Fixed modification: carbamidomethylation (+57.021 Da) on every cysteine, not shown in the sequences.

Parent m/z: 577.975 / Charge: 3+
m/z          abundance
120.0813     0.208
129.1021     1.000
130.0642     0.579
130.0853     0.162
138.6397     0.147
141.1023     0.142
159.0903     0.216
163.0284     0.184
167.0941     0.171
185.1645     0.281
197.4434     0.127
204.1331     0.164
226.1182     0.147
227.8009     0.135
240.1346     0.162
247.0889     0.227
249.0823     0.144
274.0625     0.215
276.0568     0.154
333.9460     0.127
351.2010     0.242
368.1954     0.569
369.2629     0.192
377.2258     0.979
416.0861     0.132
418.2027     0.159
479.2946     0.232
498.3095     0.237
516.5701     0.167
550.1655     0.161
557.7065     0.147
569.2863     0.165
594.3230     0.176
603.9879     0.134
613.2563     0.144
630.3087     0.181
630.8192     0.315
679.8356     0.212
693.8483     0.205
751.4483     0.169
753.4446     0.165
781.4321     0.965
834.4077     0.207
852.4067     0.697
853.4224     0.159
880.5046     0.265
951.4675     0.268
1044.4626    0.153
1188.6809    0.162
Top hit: IVREPWVEEDKFGK (0.99)
Modified residues: none; Molecular formula: C80H122N20O23; Calculated monoisotopic mass: 1730.8992 Da; Explained intensity: 45%; Cleavages seen: 9 of 13; Protein: 4-hydroxyphenylpyruvate dioxygenase (Hpd, P32755); Location: 117-130; Protein's organism: Rattus norvegicus; Residues the ladder does not order: I1-R3, G13-K14
Annotation:
* 204.1331 = y2
* 351.2010 = y3
* 479.2946 = y4
* 594.3230 = y5
* 852.4067 = y7
* 951.4675 = y8
* 569.2863 = y9²⁺
* 369.2629 = b3
* 498.3095 = b4
* 781.4321 = b6
* 880.5046 = b7
* 129.1021 = y1-H2O
* 130.0853 = y1-NH3
* 834.4077 = y7-H2O
* 185.1645 = a2
* 120.0813 = F immonium
* 159.0903 = W immonium

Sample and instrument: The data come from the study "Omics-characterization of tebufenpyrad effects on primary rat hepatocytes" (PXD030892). The origin of the sample is Rattus norvegicus. The sample: treatment: vehicle (DMSO); dose: 0 µM (1% DMSO); time: 24 h. The enzyme used for digestion was trypsin. The instrument in this experiment was Q Exactive.